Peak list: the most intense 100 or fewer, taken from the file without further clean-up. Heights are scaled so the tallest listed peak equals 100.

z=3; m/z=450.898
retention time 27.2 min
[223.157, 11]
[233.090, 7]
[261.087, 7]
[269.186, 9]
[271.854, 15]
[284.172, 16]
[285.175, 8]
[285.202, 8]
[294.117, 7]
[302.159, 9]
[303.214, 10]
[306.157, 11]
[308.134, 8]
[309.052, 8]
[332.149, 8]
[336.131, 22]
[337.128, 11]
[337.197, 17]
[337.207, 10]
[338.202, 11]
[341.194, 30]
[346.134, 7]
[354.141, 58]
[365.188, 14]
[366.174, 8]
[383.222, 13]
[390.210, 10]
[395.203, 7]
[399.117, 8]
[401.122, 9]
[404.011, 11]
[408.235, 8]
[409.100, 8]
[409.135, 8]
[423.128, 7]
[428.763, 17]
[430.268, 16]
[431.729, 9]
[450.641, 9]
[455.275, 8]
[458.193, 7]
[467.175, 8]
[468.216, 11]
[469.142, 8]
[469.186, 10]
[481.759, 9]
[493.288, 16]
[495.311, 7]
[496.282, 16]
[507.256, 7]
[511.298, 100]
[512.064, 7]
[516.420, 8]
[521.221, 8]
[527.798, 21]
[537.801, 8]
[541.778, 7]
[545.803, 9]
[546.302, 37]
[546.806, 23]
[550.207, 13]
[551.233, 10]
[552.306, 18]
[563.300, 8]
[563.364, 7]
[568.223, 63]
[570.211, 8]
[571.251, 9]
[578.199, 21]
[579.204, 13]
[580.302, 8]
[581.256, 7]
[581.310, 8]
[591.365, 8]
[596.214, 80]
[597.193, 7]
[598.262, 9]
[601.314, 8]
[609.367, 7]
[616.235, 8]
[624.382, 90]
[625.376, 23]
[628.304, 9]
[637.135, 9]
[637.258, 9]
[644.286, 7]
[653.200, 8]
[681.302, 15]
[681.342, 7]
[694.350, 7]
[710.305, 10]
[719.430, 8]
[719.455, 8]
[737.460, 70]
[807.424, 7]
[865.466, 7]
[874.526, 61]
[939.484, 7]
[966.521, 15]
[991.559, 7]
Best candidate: EMTDHLIGLGHK
Reliability: near certain, 99%
Modifications: none | Formula: C58H95N17O18S | Theoretical neutral mass: 1349.6762 Da | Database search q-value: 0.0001 | Taxon: Caulobacter vibrioides
Ion assignments: 261.087 b2, 284.172 y2, 336.131 int. TDH-H2O, 341.194 y3, 354.141 int. TDH, 366.174 int. DHL, 511.298 y5, 545.803 y10^2+, 596.214 b5-H2O, 624.382 y6, 737.460 y7, 874.526 y8

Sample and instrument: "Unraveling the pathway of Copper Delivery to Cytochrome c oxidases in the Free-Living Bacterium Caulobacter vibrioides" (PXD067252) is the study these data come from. Species sampled: Caulobacter vibrioides NA1000. Sample conditions: strain: NA1000; material: whole cells. Enzymatic digestion was performed using trypsin. Instrument: timsTOF Pro.